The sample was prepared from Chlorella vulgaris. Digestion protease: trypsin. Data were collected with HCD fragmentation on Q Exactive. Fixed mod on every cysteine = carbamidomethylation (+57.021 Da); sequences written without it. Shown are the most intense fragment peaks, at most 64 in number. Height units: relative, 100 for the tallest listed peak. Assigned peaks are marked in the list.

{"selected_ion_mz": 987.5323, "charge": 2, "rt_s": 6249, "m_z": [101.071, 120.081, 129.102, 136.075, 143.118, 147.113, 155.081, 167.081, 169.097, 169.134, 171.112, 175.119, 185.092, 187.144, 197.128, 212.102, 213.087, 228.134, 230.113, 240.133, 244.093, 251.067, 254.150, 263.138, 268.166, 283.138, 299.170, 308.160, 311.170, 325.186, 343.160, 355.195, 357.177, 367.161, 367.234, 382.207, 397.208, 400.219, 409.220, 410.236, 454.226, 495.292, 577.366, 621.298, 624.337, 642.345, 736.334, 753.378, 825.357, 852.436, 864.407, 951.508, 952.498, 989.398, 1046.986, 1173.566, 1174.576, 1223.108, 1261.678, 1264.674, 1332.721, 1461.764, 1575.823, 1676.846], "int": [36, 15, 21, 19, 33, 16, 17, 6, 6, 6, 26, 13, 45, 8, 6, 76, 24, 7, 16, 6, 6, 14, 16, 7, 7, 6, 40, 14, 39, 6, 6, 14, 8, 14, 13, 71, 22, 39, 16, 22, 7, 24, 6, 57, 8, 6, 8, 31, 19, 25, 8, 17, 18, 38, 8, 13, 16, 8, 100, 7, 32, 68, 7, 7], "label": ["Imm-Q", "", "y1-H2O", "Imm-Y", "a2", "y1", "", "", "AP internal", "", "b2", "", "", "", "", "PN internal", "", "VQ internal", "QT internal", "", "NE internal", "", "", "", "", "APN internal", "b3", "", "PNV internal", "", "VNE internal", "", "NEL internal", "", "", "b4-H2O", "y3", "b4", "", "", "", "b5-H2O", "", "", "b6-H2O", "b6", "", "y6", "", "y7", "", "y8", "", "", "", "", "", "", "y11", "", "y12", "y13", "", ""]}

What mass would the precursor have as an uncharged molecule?
1973.050 Da, from (m/z − 1.00728) × 2.

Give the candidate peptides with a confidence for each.
AVQTIEAPNVVVNELSYK
Certainty: very strong, 99%

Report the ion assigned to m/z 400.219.
The peak at m/z 400.219 is b4: the first 4 residues (AVQT), charge 1+.